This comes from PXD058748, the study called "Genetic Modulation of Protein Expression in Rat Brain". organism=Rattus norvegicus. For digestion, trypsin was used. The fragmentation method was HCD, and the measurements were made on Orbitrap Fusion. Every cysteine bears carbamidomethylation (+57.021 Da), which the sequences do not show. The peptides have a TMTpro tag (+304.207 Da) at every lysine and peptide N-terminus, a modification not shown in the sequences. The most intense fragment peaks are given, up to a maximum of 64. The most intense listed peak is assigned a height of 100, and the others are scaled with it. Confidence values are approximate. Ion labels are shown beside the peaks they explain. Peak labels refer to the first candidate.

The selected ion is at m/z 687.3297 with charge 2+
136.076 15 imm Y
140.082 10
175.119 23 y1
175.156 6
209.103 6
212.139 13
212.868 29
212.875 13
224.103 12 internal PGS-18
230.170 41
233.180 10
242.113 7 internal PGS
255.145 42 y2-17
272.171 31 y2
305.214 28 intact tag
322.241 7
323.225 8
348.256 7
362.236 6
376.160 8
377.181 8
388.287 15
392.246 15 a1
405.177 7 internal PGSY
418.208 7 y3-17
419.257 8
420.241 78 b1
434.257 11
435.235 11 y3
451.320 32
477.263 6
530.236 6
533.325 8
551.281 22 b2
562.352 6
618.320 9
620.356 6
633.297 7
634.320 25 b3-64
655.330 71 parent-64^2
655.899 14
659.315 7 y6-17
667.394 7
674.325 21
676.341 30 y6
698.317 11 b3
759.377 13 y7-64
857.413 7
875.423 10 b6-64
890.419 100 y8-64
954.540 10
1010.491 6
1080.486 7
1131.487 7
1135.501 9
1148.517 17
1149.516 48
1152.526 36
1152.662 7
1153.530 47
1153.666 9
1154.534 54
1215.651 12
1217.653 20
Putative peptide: DMM(+15.99)PGSYPR
Chance of being right: 98%
Modifications: oxidation on M3 | Chemical formula: C52[13C]7H93N13[15N]2O18S2 | Monoisotopic mass: 1372.6440 Da | Precursor error: +0.6 ppm | Intensity explained: 47% | Bond coverage: 6 of 8 | Protein match: NADH dehydrogenase [ubiquinone] 1 beta subcomplex subunit 8, mitochondrial (Ndufb8, B2RYS8) | Taxon: Rattus norvegicus